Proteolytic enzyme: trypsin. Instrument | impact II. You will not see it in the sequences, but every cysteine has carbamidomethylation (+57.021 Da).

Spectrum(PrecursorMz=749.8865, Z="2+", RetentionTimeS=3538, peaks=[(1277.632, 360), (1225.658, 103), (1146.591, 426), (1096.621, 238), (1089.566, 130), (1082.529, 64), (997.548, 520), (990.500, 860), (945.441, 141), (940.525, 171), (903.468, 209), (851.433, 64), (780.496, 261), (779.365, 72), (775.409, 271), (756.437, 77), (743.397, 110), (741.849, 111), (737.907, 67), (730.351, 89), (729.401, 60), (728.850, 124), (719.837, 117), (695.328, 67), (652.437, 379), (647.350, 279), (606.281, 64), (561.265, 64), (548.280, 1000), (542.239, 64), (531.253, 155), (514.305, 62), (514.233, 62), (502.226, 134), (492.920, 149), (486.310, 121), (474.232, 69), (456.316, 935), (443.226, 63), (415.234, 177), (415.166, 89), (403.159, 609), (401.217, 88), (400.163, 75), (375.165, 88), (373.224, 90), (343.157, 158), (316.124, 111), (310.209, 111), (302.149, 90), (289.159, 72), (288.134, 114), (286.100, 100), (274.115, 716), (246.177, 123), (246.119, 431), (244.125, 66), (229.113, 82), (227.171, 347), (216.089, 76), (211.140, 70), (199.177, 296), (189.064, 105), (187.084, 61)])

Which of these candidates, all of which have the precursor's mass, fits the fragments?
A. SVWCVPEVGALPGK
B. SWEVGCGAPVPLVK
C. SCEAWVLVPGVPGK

Option B. Per candidate, the matched b and y ions number 0 for A, 11 for B and 1 for C.

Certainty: near certain, 99%
Labelled peaks: 246.177 -> y2+ +VK; 456.316 -> y4+ +PL; 652.437 -> y6+ +PV; 780.496 -> y8+ +GA; 940.525 -> y9+ +C; 997.548 -> y10+ +G; 1096.621 -> y11+ +V; 1225.658 -> y12+ +E; 274.115 -> b2+ +SW; 403.159 -> b3+ +E; 502.226 -> b4+ +V; 246.119 -> a2+; 375.165 -> a3+; 474.232 -> a4+; 310.209 -> VPL internal